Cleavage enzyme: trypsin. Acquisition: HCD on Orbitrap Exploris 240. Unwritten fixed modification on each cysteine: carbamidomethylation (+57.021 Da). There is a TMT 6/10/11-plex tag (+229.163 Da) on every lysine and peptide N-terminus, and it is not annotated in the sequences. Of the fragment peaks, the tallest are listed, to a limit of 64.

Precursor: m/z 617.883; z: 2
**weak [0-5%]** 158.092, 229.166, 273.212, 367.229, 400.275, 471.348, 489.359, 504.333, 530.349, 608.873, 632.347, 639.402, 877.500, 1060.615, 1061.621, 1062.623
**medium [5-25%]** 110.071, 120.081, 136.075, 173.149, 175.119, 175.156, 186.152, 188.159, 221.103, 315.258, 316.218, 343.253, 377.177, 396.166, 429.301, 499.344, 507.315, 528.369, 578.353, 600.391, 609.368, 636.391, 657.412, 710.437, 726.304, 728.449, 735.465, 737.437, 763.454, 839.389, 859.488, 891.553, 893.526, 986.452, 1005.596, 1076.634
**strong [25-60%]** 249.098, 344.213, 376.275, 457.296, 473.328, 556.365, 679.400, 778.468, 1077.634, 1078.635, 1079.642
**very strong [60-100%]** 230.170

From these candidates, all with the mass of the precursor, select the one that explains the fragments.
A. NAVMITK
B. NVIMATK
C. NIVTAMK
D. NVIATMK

Candidate C. b and y ion matches: 4 for A, 6 for B, 12 for C and 8 for D.

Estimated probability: 99%
Assigned peaks: 230.170 (cleaved tag), 316.218 (a1), 344.213 (b1), 376.275 (y1), 429.301 (a2), 457.296 (b2), 507.315 (y2), 528.369 (a3), 556.365 (b3), 578.353 (y3), 608.873 (prec-H2O++), 609.368 (prec-NH3++), 639.402 (b4-H2O), 657.412 (b4), 679.400 (y4), 710.437 (b5-H2O), 728.449 (b5), 778.468 (y5), 859.488 (b6), 891.553 (y6)